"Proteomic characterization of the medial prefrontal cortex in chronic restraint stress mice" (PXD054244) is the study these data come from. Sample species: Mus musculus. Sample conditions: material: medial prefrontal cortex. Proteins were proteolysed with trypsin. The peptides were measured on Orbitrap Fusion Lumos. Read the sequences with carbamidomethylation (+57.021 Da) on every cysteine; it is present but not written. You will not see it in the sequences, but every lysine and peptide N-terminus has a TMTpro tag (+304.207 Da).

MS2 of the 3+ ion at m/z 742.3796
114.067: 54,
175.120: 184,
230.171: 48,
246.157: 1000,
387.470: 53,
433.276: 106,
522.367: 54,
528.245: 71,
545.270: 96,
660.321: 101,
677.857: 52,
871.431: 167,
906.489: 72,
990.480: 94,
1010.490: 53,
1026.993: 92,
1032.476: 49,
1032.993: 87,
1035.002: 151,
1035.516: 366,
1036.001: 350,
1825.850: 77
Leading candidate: QISSGEYREPTQPSDAR (probable)
Modified residues: only the fixed ones | Formula: C87[13C]7H150N26[15N]2O34 | Calculated mass: 2224.1045 Da | Error: +5.6 ppm | Explained intensity: 58% | From protein: NUAK family SNF1-like kinase 1 (Nuak1, Q641K5) | Location: 265-281 | Neutral mass: 2224.117 Da | Residues whose order the peaks leave open: I2-E6, Y7-E9, P10-Q12, P13-D15
Ion assignments: 175.120 is y1 +R, 246.157 is y2 +A, 545.270 is y5 +PSD, 871.431 is y8 +PTQ, 660.321 is y11++ +YRE, 433.276 is b1 +Q, 906.489 is b6, 677.857 is b9++ +YRE, 990.480 is b15++, 528.245 is y5-NH3